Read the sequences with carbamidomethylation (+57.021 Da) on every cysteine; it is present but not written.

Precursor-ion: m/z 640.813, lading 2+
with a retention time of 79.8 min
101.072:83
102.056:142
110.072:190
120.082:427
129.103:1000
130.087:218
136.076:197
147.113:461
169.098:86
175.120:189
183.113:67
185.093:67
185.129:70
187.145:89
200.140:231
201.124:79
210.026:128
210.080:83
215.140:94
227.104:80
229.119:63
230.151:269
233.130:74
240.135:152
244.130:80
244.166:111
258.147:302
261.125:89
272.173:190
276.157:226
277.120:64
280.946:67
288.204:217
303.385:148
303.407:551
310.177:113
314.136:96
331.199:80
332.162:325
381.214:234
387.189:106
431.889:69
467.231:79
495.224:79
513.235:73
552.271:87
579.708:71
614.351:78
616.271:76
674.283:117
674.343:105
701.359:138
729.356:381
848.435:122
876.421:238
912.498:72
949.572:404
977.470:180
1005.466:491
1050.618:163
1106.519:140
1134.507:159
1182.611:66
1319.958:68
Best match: [Acetyl]-TSRDNIFEEK - 0.99
Mods: acetylation on the N-terminus
Calculated monoisotopic mass: 1279.6044 Da
Explained intensity: 45%
Bonds covered: 5 of 9
From protein: MICOS complex subunit MIC10 (Mic10b, Q8SY69)
Protein's organism: Drosophila melanogaster
Measured neutral mass: 1279.611 Da
Residues whose order the peaks leave open: T1-N5
Ions assigned:
102.06  imm(E)
120.08  imm(F)
129.10  y1-H2O
130.09  y1-NH3
147.11  y1
258.15  y2-H2O
276.16  y2
387.19  y3-H2O
552.27  y4
616.27  b5
701.36  a6
729.36  b6
848.44  a7
876.42  b7
977.47  a8
1005.47  b8
1106.52  a9
1134.51  b9

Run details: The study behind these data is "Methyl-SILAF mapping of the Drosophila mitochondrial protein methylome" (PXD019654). The origin of the sample is Drosophila melanogaster. Proteins were subjected to digestion with trypsin. Method used for fragmentation: HCD.